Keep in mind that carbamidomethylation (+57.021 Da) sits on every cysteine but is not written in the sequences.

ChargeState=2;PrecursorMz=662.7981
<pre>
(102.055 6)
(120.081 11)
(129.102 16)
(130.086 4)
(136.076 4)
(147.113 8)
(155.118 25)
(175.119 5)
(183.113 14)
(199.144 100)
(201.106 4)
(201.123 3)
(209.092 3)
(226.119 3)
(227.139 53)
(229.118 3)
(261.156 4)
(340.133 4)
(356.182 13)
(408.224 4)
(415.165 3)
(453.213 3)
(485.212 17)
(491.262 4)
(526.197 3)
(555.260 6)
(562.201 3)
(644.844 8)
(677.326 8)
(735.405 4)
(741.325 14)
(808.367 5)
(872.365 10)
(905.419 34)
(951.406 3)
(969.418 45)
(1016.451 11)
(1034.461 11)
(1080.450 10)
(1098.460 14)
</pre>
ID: [Delta:H(2)C(2)]-TVEPMGEM[Oxidation]FNK
P(correct): 0.60
Lower-ranked matches: none in contention
Fragment ions: {"147.113": "y1", "261.156": "y2", "408.224": "y3", "555.260": "y4", "741.325": "y6", "872.365": "y7", "969.418": "y8", "485.212": "y8^2", "1098.460": "y9", "227.139": "b2", "356.182": "b3", "129.102": "y1-H2O", "130.086": "y1-NH3", "491.262": "y4-CH4SO", "677.326": "y6-CH4SO", "808.367": "y7-CH4SO", "905.419": "y8-CH4SO", "951.406": "y8-H2O", "453.213": "y8-CH4SO^2", "1034.461": "y9-CH4SO", "1080.450": "y9-H2O", "199.144": "a2", "201.123": "int(VE-CO)", "229.118": "int(VE)", "415.165": "int(EPMG)", "562.201": "int(PMGEM[Oxidation])", "102.055": "immonium E", "120.081": "immonium F"}

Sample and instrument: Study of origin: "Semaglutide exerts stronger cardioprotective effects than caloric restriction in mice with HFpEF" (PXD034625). Organism: Mus musculus. Sample details: material: blood plasma. Enzyme: trypsin. MS/MS fragmentation: HCD.